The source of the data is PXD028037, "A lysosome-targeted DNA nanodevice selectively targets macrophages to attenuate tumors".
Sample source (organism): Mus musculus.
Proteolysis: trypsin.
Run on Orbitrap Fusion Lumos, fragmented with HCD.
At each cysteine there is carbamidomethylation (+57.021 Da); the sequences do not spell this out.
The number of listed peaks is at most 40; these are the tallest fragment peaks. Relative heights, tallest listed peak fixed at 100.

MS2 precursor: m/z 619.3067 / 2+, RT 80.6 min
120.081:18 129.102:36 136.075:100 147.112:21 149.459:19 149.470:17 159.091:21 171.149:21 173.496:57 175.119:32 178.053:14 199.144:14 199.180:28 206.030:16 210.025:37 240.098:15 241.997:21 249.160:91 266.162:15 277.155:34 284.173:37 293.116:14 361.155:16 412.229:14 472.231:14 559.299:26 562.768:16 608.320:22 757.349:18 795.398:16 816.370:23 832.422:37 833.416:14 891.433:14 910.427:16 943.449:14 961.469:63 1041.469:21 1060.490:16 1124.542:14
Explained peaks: imm. F at 120.081 | y1-18 at 129.102 | imm. Y at 136.075 | y1 at 147.112 | a2 at 249.160 | y2-18 at 266.162 | b2 at 277.155 | y2 at 284.173 | internal YE at 293.116 | y3 at 412.229 | y7-18^2+ at 472.231 | y4 at 559.299 | y8^2+ at 562.768 | y6 at 832.422 | y7-18 at 943.449 | y7 at 961.469 | y8 at 1124.542
Best hit: LYECLFQHK
P(correct): 99%
Alternatives: none found
Mods: only the fixed ones; Chemical formula: C57H84N14O15S; Mass error: +2.2 ppm; Explained intensity: 54%; Bonds covered: 7 of 8; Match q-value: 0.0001; Neutral mass: 1236.599 Da; Stretches of unproven order: C4-L5